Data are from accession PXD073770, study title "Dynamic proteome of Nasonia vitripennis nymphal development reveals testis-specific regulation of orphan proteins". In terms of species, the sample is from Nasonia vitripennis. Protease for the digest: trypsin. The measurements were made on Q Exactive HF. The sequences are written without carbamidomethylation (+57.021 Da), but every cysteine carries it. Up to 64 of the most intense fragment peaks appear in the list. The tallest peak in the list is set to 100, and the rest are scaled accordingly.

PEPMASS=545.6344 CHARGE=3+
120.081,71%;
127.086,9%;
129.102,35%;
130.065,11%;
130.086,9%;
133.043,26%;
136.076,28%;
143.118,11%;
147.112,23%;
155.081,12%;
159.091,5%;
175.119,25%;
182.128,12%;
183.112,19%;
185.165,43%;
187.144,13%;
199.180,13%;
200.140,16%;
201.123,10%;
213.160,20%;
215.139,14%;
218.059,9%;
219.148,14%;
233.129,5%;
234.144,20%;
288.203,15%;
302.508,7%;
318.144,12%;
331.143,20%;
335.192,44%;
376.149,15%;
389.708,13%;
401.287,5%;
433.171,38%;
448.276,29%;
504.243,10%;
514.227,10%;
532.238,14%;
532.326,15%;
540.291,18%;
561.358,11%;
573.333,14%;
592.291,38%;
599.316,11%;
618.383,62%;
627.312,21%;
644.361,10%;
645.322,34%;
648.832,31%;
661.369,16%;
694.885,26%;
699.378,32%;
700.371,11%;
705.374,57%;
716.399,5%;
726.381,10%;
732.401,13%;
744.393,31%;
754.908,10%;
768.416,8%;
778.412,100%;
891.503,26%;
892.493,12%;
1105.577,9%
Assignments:
778.41,y7
618.38,y6
335.19,y3
185.17,a2
433.17,int GPYD
129.10,y1-H2O
645.32,b6
744.39,b7
448.28,y4
136.08,imm Y
891.50,y8
133.04,imm C(cam)
147.11,y1
627.31,b6-H2O
331.14,int LCG
213.16,b2
234.14,y2
376.15,int PYD
389.71,y7^2+
318.14,int GPY
561.36,y5
726.38,b7-H2O
130.09,y1-NH3
1105.58,y10
716.40,a7
Matches:
#1 LVGPYDVLCGLITSK | 0.99
Modified residues: only the fixed ones | Chemical formula: C74H123N17O22S | Monoisotopic mass: 1633.8749 Da | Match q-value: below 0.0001